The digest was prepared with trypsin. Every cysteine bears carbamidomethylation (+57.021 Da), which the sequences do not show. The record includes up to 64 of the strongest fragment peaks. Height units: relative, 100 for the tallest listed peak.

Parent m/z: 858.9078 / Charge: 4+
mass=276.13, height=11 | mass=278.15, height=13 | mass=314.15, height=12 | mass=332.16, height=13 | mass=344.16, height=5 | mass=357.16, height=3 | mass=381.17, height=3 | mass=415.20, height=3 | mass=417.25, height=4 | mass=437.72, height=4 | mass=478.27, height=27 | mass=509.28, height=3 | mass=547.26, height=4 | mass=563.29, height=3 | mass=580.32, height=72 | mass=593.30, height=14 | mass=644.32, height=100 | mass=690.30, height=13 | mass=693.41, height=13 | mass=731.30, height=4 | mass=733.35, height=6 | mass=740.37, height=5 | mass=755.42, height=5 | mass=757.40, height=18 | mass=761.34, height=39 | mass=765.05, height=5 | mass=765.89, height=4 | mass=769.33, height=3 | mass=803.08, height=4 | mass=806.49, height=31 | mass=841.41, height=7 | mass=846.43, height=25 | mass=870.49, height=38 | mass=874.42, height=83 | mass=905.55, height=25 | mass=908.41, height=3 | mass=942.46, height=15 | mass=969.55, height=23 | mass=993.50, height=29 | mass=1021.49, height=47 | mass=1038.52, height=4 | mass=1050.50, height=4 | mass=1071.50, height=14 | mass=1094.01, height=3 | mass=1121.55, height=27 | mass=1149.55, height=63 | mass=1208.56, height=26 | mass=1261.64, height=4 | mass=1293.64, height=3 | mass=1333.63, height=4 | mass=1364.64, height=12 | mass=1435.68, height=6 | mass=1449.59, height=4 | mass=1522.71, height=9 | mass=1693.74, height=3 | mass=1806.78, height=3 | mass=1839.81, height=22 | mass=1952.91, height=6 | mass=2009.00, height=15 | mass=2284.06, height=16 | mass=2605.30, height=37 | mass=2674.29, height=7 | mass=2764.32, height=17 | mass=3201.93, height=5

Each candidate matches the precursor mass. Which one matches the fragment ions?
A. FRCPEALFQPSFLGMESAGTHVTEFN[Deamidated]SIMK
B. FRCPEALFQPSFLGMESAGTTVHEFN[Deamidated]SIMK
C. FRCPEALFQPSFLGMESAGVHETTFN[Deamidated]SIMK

Answer: C (FRCPEALFQPSFLGMESAGVHETTFN[Deamidated]SIMK).

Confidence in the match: confident, 99%
Explained peaks: 278.15 -> y_2; 478.27 -> y_4; 593.30 -> y_5; 740.37 -> y_6; 841.41 -> y_7; 942.46 -> y_8; 1071.50 -> y_9; 1208.56 -> y_10; 1364.64 -> y_12; 1435.68 -> y_13; 1522.71 -> y_14; 1839.81 -> y_17; 1952.91 -> y_18; 1050.50 -> y_19^2+; 1094.01 -> y_20^2+; 2284.06 -> y_21; 690.30 -> b_5; 761.34 -> b_6; 381.17 -> b_6^2+; 874.42 -> b_7; 437.72 -> b_7^2+; 1021.49 -> b_8; 1149.55 -> b_9; 1333.63 -> b_11; 733.35 -> a_6; 846.43 -> a_7; 993.50 -> a_8; 1121.55 -> a_9; 276.13 -> int(FQ); 314.15 -> int(PSF-18); 332.16 -> int(PSF)